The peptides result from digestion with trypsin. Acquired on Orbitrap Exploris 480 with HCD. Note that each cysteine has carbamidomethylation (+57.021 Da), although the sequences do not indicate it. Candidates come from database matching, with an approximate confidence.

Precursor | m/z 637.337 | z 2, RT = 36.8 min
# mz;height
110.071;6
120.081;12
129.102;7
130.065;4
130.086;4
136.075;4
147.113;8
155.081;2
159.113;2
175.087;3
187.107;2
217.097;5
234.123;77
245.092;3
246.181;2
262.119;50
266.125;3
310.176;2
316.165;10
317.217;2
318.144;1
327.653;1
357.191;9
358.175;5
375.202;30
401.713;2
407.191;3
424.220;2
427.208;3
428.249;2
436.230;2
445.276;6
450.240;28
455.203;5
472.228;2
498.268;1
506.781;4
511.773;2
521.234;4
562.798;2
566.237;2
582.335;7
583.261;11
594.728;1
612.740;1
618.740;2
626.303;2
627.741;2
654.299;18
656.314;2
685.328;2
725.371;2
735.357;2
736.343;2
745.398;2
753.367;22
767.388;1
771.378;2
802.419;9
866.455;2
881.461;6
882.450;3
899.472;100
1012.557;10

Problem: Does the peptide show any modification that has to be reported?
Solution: No, nothing to report.

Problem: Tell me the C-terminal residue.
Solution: Lysine, symbol K.

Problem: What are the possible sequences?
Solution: NFLPGYHQAVK
Estimated probability: 99%

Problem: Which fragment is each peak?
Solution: Imm-H at 110.071, Imm-F at 120.081, y1-18 at 129.102, y1-17 at 130.086, Imm-Y at 136.075, y1 at 147.113, PG internal at 155.081, a2 at 234.123, b2-17 at 245.092, y2 at 246.181, b2 at 262.119, HQ internal at 266.125, y3 at 317.217, PGY internal at 318.144, b3-18 at 357.191, b3-17 at 358.175, b3 at 375.202, y7^2 at 401.713, y4-17 at 428.249, HQAV internal at 436.230, y4 at 445.276, y8^2 at 450.240, PGYH internal at 455.203, y9-17^2 at 498.268, y9^2 at 506.781, y5 at 582.335, PGYHQ internal at 583.261, PGYHQA internal at 654.299, y6 at 745.398, y7 at 802.419, y8-17 at 882.450, y8 at 899.472, y9 at 1012.557